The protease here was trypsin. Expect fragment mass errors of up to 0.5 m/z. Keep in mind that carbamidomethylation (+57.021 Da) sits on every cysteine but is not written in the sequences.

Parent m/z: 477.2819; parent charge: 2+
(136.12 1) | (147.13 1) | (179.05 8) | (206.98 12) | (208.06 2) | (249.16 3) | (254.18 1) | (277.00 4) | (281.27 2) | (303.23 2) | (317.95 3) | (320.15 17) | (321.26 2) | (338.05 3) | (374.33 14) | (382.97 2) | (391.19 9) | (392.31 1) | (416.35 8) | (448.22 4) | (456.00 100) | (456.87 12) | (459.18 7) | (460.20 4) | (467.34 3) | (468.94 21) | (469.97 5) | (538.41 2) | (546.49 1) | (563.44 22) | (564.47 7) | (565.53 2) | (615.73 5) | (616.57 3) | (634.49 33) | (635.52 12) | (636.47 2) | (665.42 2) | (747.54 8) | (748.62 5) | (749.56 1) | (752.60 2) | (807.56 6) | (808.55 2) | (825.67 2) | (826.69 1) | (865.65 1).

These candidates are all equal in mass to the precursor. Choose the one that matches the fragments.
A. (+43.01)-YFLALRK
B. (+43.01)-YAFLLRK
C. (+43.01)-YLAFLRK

Option: C; peptide: (+43.01)-YLAFLRK. The b and y ions that match come to 9 for A, 8 for B and 13 for C.

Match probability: 85%
Fragment ions: {"y1": 147.13, "y2": 303.23, "y3": 416.35, "y4": 563.44, "y5": 634.49, "y5++": 317.95, "y6": 747.54, "y6++": 374.33, "b1": 206.98, "b2": 320.15, "b3": 391.19, "b4": 538.41, "b6": 807.56, "a1": 179.05, "imm. Y": 136.12, "b3 M+1": 392.31, "y4 M+1": 564.47, "y5 M+1": 635.52, "y6 M+1": 748.62, "b6 M+1": 808.55}